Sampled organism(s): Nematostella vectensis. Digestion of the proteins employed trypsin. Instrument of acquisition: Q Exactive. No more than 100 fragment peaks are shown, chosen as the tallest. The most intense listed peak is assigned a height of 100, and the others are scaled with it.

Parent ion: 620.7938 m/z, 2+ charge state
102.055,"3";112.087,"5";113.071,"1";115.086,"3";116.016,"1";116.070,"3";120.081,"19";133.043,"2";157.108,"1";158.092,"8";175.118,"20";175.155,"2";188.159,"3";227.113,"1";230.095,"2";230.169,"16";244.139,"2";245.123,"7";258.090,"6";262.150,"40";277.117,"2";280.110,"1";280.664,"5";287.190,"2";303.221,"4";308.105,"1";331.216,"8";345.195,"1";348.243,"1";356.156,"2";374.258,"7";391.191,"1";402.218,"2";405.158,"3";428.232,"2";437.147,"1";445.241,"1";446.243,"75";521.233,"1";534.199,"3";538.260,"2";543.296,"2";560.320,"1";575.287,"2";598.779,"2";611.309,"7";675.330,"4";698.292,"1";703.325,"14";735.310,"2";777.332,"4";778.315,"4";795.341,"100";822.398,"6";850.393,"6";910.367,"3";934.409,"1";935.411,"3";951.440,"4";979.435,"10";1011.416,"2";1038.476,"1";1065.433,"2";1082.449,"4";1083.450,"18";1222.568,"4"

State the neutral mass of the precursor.
(m/z − 1.00728) × 2 = 1239.573 Da.

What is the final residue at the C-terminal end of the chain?
Arginine, i.e. R.

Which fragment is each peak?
[(175.118, "y1 +R"), (262.150, "y2 +S"), (391.191, "y3 +E"), (538.260, "y4 +F"), (698.292, "y5 +C(+57.02)"), (795.341, "y6 +P"), (910.367, "y7 +D"), (331.216, "b1 +(+229.16)-T"), (446.243, "b2 +D"), (543.296, "b3 +P"), (703.325, "b4 +C(+57.02)"), (850.393, "b5 +F"), (979.435, "b6 +E"), (157.108, "y1-H2O"), (158.092, "y1-NH3"), (244.139, "y2-H2O"), (245.123, "y2-NH3"), (521.233, "y4-NH3"), (777.332, "y6-H2O"), (778.315, "y6-NH3"), (428.232, "b2-H2O"), (303.221, "a1"), (675.330, "a4"), (822.398, "a5"), (951.440, "a6"), (230.095, "int PC(+57.02)-CO"), (258.090, "int PC(+57.02)"), (277.117, "int FE"), (280.110, "int C(+57.02)F-CO"), (308.105, "int C(+57.02)F"), (405.158, "int PC(+57.02)F"), (437.147, "int C(+57.02)FE"), (534.199, "int PC(+57.02)FE"), (102.055, "Imm-E"), (112.087, "Imm-R-NH3"), (120.081, "Imm-F"), (133.043, "Imm-C(cam)"), (230.169, "whole tag")]

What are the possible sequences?
(+229.16)-TDPC(+57.02)FESR
ID confidence: 99%

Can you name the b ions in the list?
b1, b2, b3, b4, b5 and b6.

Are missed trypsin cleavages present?
Missed cleavages: none.

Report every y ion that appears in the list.
y1, y2, y3, y4, y5, y6 and y7.

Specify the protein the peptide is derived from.
GP-PDE domain-containing protein (NEMVEDRAFT_v1g239570, A7RNE3), residues 22 to 29.